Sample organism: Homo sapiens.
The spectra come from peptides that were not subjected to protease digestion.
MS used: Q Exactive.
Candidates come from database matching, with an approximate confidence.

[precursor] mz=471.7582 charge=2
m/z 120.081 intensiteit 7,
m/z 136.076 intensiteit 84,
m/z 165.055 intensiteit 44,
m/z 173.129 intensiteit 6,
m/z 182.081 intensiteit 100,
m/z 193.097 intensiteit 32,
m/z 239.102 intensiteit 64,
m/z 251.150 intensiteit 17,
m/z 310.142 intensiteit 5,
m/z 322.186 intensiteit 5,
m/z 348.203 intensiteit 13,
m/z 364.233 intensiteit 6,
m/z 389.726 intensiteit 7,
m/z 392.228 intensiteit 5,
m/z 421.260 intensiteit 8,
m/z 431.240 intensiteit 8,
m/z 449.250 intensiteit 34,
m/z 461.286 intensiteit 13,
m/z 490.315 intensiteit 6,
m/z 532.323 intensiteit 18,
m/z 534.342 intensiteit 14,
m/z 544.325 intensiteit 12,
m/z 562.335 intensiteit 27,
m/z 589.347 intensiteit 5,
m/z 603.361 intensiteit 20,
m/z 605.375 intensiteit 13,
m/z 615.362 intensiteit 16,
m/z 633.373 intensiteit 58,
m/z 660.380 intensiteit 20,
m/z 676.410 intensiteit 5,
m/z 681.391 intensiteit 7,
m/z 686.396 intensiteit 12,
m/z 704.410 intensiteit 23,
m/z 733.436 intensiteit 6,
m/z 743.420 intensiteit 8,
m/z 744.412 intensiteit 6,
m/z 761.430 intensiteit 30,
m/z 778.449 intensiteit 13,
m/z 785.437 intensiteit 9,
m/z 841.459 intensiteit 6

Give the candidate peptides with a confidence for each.
TPLHLAAGY
ID confidence: almost certain

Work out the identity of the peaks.
- Y immonium, 136.076
- y1, 182.081
- y2, 239.102
- LH internal, 251.150
- y3, 310.142
- HLA internal, 322.186
- PLH internal, 348.203
- LHL internal, 364.233
- b4-H2O, 431.240
- b4, 449.250
- PLHL internal, 461.286
- PLHLA internal, 532.323
- a5, 534.342
- b5-H2O, 544.325
- b5, 562.335
- PLHLAA internal, 603.361
- a6, 605.375
- b6-H2O, 615.362
- b6, 633.373
- a7, 676.410
- b7-H2O, 686.396
- b7, 704.410
- a8, 733.436
- b8-H2O, 743.420
- y7, 744.412
- b8, 761.430
- y8, 841.459

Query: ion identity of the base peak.
It is y1 at m/z 182.081: the last residue (Y), charge 1+.

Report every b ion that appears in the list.
b4, b5, b6, b7 and b8.

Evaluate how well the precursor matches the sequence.
Referenced to the computed m/z of 471.7558, the error is +5.1 ppm.

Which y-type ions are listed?
y1, y2, y3, y7 and y8.